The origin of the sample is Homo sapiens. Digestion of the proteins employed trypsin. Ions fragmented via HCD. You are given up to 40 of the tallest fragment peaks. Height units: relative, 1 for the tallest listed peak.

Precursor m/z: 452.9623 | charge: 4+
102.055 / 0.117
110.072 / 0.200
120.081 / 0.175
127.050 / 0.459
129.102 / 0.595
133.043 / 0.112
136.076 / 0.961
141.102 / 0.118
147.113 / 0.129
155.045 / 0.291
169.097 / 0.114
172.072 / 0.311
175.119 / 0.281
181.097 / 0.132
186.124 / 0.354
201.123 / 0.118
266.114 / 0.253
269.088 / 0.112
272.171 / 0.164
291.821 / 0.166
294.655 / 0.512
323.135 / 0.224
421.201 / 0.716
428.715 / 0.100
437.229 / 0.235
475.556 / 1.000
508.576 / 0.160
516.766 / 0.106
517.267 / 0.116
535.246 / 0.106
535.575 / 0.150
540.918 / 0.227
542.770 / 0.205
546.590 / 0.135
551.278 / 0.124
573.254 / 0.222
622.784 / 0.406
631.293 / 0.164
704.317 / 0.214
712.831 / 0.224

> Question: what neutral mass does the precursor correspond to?
1807.820 Da = 4 × (m/z − 1.00728).

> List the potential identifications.
GNNVYC(+57.02)LDREC(+57.02)RPR [near certain, 99%]

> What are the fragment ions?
[(175.119, "y1"), (272.171, "y2"), (294.655, "y4²⁺"), (437.229, "y6²⁺"), (291.821, "y6³⁺"), (551.278, "y8²⁺"), (631.293, "y9²⁺"), (421.201, "y9³⁺"), (712.831, "y10²⁺"), (475.556, "y10³⁺"), (508.576, "y11³⁺"), (546.590, "y12³⁺"), (172.072, "b2"), (428.715, "y6-NH3²⁺"), (542.770, "y8-NH3²⁺"), (622.784, "y9-NH3²⁺"), (704.317, "y10-NH3²⁺"), (155.045, "b2-NH3"), (269.088, "b3-NH3"), (102.055, "imm(E)"), (133.043, "imm(C(cam))"), (136.076, "imm(Y)")]

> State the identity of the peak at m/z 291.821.
m/z 291.821 is y6³⁺: the last 6 residues (RECRPR), charge 3+.

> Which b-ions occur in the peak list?
b2.